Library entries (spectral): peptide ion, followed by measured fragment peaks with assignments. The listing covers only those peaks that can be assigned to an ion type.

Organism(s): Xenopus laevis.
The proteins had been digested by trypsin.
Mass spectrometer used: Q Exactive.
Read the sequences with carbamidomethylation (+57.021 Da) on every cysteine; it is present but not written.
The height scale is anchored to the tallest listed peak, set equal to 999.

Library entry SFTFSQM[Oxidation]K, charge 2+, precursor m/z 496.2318
74.061	66	imm T
120.081	303	imm F
129.102	123	y1-H2O
207.113	999	a2
221.128	99	internal-FT-CO
235.107	257	b2
249.122	61	internal-FT
294.148	91	y2
318.145	68	b3-H2O
336.154	57	b3
370.174	32	y6-H2O++
443.710	69	y7-H2O++
445.238	90	y4-CH4SO
487.221	28	prec-H2O++
509.239	172	y4
592.308	70	y5-CH4SO
656.304	140	y5
693.357	169	y6-CH4SO
757.353	195	y6
Reliability: almost certain